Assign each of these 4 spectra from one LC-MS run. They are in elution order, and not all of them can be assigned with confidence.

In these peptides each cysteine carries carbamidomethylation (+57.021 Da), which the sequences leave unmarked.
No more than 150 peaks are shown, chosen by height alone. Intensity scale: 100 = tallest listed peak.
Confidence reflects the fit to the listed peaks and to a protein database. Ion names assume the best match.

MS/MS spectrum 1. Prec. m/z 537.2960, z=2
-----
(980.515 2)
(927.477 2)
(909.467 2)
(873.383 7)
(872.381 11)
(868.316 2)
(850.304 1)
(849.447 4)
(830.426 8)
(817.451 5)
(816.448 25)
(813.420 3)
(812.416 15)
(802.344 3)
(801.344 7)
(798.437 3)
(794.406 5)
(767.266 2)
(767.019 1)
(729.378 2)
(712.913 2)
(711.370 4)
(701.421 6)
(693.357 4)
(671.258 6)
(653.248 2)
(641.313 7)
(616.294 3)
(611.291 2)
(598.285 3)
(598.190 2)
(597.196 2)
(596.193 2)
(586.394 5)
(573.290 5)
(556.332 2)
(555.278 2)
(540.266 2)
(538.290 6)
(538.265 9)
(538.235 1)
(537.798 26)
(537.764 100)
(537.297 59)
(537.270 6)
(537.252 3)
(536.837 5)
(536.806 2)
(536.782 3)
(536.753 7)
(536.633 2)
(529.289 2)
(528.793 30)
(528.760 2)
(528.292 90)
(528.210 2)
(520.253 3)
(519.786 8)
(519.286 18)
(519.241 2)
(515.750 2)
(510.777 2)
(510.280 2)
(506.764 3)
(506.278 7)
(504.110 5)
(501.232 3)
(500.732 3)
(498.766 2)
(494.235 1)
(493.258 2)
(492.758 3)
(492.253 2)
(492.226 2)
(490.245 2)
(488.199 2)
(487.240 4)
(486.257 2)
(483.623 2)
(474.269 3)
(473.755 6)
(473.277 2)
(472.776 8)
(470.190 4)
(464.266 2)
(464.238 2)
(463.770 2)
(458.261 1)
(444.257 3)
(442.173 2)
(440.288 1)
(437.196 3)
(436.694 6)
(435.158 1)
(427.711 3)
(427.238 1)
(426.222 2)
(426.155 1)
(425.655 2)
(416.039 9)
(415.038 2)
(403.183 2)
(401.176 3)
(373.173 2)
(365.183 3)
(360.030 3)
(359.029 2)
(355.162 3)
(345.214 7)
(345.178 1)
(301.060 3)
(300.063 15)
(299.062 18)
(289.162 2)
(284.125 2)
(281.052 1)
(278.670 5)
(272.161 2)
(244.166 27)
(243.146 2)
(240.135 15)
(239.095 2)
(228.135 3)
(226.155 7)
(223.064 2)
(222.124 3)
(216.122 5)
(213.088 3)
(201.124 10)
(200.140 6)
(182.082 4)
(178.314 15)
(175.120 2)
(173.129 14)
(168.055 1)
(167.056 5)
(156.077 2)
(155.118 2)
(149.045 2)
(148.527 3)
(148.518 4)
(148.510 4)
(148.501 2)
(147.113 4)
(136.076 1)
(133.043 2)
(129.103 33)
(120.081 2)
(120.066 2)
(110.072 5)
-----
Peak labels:
m/z 129.103: y1-H2O+
m/z 147.113: y1+
m/z 226.155: y2-H2O+
m/z 240.135: b2-H2O+
m/z 244.166: y2+
m/z 345.178: a3+
m/z 345.214: y3+
m/z 355.162: b3-H2O+
m/z 373.173: b3+
m/z 440.288: y4-H2O+
m/z 458.261: int. DKLT
m/z 463.770: y8-H2O++
m/z 464.266: y8-NH3++
m/z 470.190: b4-H2O+
m/z 472.776: y8++
m/z 473.277: y8++ 13C
m/z 488.199: b4+
m/z 528.292: p-H2O++
m/z 528.793: p-H2O++ 13C
m/z 529.289: p-H2O++ 13C2
m/z 537.297: p++
m/z 537.798: p++ 13C
m/z 586.394: y5+
m/z 598.285: b5-H2O+
m/z 616.294: b5+
m/z 701.421: y6+
m/z 711.370: b6-H2O+
m/z 729.378: b6+
m/z 798.437: y7-H2O+
m/z 812.416: b7-H2O+
m/z 813.420: b7-H2O+ 13C
m/z 816.448: y7+
m/z 817.451: y7+ 13C
m/z 830.426: b7+
m/z 909.467: b8-H2O+
m/z 927.477: b8+
Sequence: EKDDKLTPK
Confidence in the match: 99%
Calculated monoisotopic mass: 1072.5764 Da | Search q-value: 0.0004 | Species: Homo sapiens | Observed mass: 1072.577 Da

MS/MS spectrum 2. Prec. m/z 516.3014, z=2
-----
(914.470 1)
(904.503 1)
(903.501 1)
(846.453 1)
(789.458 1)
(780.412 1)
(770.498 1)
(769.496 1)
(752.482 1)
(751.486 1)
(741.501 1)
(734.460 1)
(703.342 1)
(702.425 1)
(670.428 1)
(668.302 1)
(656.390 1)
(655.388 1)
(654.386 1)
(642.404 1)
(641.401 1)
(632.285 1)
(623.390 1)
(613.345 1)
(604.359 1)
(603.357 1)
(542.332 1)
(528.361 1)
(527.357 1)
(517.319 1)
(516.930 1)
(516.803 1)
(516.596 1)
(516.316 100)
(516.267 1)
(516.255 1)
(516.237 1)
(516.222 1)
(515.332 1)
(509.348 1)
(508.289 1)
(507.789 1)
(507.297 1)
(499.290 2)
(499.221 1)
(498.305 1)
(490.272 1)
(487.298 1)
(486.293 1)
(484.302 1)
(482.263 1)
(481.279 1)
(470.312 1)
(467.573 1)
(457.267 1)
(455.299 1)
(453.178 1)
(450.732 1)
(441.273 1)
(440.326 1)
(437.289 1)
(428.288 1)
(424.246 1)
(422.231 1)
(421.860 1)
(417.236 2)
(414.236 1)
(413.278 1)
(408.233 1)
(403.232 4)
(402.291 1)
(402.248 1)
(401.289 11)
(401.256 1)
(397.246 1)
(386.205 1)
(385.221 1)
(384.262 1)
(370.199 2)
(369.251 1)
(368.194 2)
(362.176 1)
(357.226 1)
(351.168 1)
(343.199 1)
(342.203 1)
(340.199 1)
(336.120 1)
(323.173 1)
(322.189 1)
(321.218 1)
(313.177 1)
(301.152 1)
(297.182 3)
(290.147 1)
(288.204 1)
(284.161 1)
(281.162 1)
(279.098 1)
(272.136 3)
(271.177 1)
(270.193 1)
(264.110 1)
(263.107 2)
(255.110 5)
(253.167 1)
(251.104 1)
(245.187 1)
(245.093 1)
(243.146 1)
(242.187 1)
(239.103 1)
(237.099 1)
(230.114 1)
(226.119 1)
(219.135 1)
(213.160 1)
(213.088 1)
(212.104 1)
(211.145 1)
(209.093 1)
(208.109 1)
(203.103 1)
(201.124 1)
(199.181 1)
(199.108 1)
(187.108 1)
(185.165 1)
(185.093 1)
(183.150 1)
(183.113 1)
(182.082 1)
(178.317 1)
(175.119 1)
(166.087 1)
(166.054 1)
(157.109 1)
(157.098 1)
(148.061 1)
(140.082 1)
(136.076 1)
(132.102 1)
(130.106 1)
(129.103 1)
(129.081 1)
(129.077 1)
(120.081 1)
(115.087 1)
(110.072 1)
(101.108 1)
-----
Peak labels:
m/z 101.108: a1+
m/z 166.054: y1+
m/z 199.108: y2-CH4SO+
m/z 226.119: b2-NH3+
m/z 243.146: b2+
m/z 263.107: y2+
m/z 264.110: y2+ 13C
m/z 343.199: y6-NH3++
m/z 362.176: y3+
m/z 484.302: p-CH4SO++
m/z 490.272: y4+
m/z 507.297: p-H2O++
m/z 507.789: p-NH3++
m/z 508.289: p-NH3++ 13C
m/z 542.332: b5+
m/z 603.357: y5+
m/z 604.359: y5+ 13C
m/z 670.428: b6+
m/z 702.425: y6+
m/z 741.501: a7+
m/z 751.486: b7-H2O+
m/z 769.496: b7+
m/z 770.498: b7+ 13C
m/z 789.458: y7+
m/z 903.501: y8+
m/z 904.503: y8+ 13C
Sequence: KNSVIKVPM(+15.99)
Confidence in the match: 90%
Calculated monoisotopic mass: 1030.5845 Da | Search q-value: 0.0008 | Species: Homo sapiens | Observed mass: 1030.588 Da

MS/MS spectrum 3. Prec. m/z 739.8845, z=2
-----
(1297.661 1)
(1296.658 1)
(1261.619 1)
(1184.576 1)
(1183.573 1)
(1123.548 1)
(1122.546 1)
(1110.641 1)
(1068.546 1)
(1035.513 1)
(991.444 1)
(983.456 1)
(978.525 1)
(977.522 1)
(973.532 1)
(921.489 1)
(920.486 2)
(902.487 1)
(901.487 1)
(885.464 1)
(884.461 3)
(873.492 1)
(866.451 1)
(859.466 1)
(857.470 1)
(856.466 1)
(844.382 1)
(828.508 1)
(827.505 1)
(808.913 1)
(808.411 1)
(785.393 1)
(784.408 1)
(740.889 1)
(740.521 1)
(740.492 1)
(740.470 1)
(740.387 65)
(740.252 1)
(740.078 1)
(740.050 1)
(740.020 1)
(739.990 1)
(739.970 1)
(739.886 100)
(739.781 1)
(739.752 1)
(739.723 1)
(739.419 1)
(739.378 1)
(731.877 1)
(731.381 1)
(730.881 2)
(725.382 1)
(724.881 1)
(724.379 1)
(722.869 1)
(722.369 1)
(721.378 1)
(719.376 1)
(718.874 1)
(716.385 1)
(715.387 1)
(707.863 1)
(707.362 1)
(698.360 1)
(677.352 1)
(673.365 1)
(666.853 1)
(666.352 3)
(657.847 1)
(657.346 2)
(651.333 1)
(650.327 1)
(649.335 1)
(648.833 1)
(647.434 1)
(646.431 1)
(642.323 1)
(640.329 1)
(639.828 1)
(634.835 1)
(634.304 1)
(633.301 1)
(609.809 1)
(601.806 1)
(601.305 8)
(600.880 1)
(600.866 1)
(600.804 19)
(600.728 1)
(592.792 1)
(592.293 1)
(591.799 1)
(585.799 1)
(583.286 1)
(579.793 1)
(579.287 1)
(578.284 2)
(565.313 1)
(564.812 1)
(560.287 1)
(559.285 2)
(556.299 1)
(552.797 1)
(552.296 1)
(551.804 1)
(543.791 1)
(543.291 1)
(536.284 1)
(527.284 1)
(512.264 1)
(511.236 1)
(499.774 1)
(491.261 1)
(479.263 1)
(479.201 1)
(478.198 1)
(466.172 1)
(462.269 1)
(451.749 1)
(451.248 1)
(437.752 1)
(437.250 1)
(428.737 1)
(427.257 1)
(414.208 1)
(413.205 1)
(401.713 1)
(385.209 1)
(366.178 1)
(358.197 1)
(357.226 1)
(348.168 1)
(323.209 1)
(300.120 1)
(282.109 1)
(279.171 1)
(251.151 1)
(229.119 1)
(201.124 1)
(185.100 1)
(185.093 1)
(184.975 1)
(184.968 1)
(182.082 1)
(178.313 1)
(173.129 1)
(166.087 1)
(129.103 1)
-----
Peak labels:
m/z 166.087: y1+
m/z 173.129: a2+
m/z 185.093: int. PS
m/z 201.124: b2+
m/z 229.119: int. DI
m/z 279.171: y2+
m/z 282.109: int. PSD-H2O
m/z 300.120: int. PSD
m/z 357.226: b3+
m/z 358.197: b6++
m/z 401.713: b7++
m/z 413.205: int. PSDI
m/z 414.208: int. PSDI 13C
m/z 451.248: b8++
m/z 451.749: b8++ 13C
m/z 491.261: b9-NH3++
m/z 499.774: b9++
m/z 543.291: b10++
m/z 543.791: b10++ 13C
m/z 559.285: b5+
m/z 560.287: b5+ 13C
m/z 578.284: y5+
m/z 579.287: y5+ 13C
m/z 591.799: b11-H2O++
m/z 592.293: b11-NH3++
m/z 592.792: b11-NH3++ 13C
m/z 600.804: b11++
m/z 601.305: b11++ 13C
m/z 601.806: b11++ 13C2
m/z 639.828: y11++
m/z 640.329: y11++ 13C
m/z 648.833: b12-NH3++
m/z 649.335: b12-NH3++ 13C
m/z 657.346: b12++
m/z 657.847: b12++ 13C
m/z 677.352: y6+
m/z 698.360: b6-NH3+
m/z 715.387: b6+
m/z 716.385: b6+ 13C
m/z 730.881: p-H2O++
m/z 731.381: p-H2O++ 13C
m/z 731.877: p-H2O++ 13C2
m/z 739.886: p++
m/z 784.408: b7-H2O+
m/z 785.393: b7-NH3+
m/z 873.492: a8+
m/z 884.461: b8-NH3+
m/z 885.464: b8-NH3+ 13C
m/z 901.487: b8+
m/z 902.487: b8+ 13C
m/z 920.486: y8+
m/z 921.489: y8+ 13C
m/z 1035.513: y9+
m/z 1068.546: b10-NH3+
m/z 1122.546: y10+
m/z 1123.548: y10+ 13C
m/z 1183.573: b11-NH3+
m/z 1184.576: b11-NH3+ 13C
m/z 1261.619: y11-NH3+
m/z 1296.658: b12-NH3+
m/z 1297.661: b12-NH3+ 13C
Sequence: SIRSDRSVPSDIF
Confidence in the match: 99%
Calculated monoisotopic mass: 1477.7525 Da | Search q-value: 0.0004 | Species: Homo sapiens | Observed mass: 1477.754 Da

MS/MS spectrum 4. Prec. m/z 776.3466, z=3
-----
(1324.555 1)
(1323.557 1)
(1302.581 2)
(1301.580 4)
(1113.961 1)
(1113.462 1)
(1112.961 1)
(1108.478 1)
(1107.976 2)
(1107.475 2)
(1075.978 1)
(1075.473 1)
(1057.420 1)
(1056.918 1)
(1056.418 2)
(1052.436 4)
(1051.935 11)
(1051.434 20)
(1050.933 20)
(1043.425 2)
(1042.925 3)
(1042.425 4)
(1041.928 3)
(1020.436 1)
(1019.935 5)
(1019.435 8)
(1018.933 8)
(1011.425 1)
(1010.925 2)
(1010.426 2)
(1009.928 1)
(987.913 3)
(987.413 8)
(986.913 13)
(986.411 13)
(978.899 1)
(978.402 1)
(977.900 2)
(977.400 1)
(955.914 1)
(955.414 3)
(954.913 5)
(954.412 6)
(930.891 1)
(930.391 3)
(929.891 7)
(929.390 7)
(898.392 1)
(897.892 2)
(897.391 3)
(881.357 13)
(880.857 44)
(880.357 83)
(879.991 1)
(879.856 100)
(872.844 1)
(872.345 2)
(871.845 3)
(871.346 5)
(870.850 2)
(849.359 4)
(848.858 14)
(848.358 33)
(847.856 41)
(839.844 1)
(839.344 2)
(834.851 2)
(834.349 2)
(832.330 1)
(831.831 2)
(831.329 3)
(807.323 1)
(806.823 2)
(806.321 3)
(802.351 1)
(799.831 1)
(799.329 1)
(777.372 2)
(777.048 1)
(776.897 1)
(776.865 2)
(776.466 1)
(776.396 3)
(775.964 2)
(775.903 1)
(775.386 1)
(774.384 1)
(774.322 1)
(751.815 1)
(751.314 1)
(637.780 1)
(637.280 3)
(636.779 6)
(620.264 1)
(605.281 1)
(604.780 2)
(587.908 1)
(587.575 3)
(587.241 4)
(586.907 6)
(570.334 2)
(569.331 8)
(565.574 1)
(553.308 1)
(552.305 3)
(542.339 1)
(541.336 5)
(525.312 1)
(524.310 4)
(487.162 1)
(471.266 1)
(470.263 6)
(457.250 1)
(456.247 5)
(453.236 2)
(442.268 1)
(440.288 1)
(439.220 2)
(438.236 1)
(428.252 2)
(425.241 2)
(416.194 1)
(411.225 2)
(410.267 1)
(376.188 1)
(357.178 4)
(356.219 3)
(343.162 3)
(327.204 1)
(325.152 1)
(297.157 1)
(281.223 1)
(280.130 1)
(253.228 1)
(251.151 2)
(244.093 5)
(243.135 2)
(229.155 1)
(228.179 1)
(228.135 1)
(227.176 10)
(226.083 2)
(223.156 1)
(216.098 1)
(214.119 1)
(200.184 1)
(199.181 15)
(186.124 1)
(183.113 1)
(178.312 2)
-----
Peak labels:
m/z 186.124: int. NV-CO
m/z 199.181: a2+
m/z 200.184: a2+ 13C
m/z 214.119: int. NV
m/z 216.098: int. EN-CO
m/z 226.083: int. EN-H2O
m/z 227.176: b2+
m/z 228.179: b2+ 13C
m/z 243.135: int. LE
m/z 244.093: int. EN
m/z 325.152: int. ENV-H2O
m/z 343.162: int. ENV
m/z 356.219: b3+
m/z 357.178: int. LEN
m/z 442.268: a4+
m/z 453.236: b4-NH3+
m/z 456.247: int. LENV
m/z 457.250: int. LENV 13C
m/z 470.263: b4+
m/z 471.266: b4+ 13C
m/z 487.162: int. PCNN(+0.98)
m/z 541.336: a5+
m/z 542.339: a5+ 13C
m/z 552.305: b5-NH3+
m/z 553.308: b5-NH3+ 13C
m/z 569.331: b5+
m/z 570.334: b5+ 13C
m/z 604.780: y10-CH4SO++
m/z 605.281: y10-CH4SO++ 13C
m/z 636.779: y10++
m/z 637.280: y10++ 13C
m/z 637.780: y10++ 13C2
m/z 751.314: y12++
m/z 751.815: y12++ 13C
m/z 799.329: y13-CH4SO++
m/z 799.831: y13-CH4SO++ 13C
m/z 831.329: y13++
m/z 831.831: y13++ 13C
m/z 832.330: y13++ 13C2
m/z 847.856: y14-CH4SO++
m/z 848.358: y14-CH4SO++ 13C
m/z 848.858: y14-CH4SO++ 13C2
m/z 849.359: y14-CH4SO++ 13C3
m/z 870.850: y14-H2O++
m/z 871.346: y14-NH3++
m/z 871.845: y14-NH3++ 13C
m/z 872.345: y14-NH3++ 13C2
m/z 872.844: y14-NH3++ 13C3
m/z 879.856: y14++
m/z 880.357: y14++ 13C
m/z 880.857: y14++ 13C2
m/z 881.357: y14++ 13C3
m/z 897.391: y15-CH4SO++
m/z 897.892: y15-CH4SO++ 13C
m/z 898.392: y15-CH4SO++ 13C2
m/z 929.390: y15++
m/z 929.891: y15++ 13C
m/z 930.391: y15++ 13C2
m/z 930.891: y15++ 13C3
m/z 954.412: y16-CH4SO++
m/z 954.913: y16-CH4SO++ 13C
m/z 955.414: y16-CH4SO++ 13C2
m/z 955.914: y16-CH4SO++ 13C3
m/z 977.400: y16-H2O++
m/z 977.900: y16-NH3++
m/z 978.402: y16-NH3++ 13C
m/z 978.899: y16-NH3++ 13C2
m/z 986.411: y16++
m/z 986.913: y16++ 13C
m/z 987.413: y16++ 13C2
m/z 987.913: y16++ 13C3
m/z 1018.933: y17-CH4SO++
m/z 1019.435: y17-CH4SO++ 13C
m/z 1019.935: y17-CH4SO++ 13C2
m/z 1020.436: y17-CH4SO++ 13C3
m/z 1041.928: y17-H2O++
m/z 1042.425: y17-NH3++
m/z 1042.925: y17-NH3++ 13C
m/z 1043.425: y17-NH3++ 13C2
m/z 1050.933: y17++
m/z 1051.434: y17++ 13C
m/z 1051.935: y17++ 13C2
m/z 1052.436: y17++ 13C3
m/z 1075.473: y18-CH4SO++
m/z 1075.978: y18-CH4SO++ 13C
m/z 1107.475: y18++
m/z 1107.976: y18++ 13C
m/z 1108.478: y18++ 13C2
Sequence: LLENVPCNN(+0.98)ASCEEARRM(+15.99)F
Confidence in the match: 65%
Other contenders: LLENVPCN(+0.98)NASCEEARRM(+15.99)F - 25%
Positional isomers that this scan does not fully resolve.
Species: Homo sapiens | Observed mass: 2326.018 Da

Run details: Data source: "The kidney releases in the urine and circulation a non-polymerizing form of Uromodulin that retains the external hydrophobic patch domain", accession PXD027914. The sample originates from Homo sapiens. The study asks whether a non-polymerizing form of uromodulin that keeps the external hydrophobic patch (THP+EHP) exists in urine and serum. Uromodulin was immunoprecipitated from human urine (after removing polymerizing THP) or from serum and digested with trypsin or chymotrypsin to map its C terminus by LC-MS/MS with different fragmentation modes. Experimental condition: method: Orbitrap Fusion Lumos, chymotrypsin digest, EThcD. Cleaved with chymotrypsin. Fragmentation was carried out by HCD.